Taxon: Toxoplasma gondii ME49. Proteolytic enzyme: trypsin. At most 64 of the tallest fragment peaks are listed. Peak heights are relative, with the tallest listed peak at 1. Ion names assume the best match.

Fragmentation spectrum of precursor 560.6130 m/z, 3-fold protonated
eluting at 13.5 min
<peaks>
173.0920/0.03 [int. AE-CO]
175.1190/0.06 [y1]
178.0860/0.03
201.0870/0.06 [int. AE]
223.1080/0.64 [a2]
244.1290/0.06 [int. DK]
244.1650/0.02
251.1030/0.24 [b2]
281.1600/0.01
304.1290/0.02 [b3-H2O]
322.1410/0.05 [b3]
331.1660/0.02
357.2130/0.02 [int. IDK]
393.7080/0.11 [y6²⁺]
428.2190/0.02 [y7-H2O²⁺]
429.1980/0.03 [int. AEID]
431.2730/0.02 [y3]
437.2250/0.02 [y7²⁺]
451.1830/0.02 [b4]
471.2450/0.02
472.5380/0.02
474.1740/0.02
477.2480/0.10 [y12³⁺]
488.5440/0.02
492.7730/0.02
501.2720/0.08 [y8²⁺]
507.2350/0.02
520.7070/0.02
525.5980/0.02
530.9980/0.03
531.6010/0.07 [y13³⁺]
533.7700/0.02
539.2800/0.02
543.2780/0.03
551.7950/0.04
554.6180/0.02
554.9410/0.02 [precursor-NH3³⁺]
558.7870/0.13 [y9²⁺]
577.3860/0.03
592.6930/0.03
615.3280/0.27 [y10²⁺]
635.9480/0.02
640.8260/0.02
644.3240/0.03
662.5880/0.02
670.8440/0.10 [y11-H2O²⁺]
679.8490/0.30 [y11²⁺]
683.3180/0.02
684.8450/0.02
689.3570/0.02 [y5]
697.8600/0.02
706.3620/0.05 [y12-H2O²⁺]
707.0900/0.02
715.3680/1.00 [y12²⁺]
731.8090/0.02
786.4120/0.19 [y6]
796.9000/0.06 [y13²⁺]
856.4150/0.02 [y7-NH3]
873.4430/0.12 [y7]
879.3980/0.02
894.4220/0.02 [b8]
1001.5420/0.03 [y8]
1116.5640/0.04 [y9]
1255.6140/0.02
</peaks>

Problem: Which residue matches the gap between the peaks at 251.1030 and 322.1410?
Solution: Here the gap is 71.0380, a match for alanine (A) with its residue mass of 71.0371.

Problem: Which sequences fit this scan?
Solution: SYAEIDKSPEEQKR
Confidence: confident
Close rivals: none in contention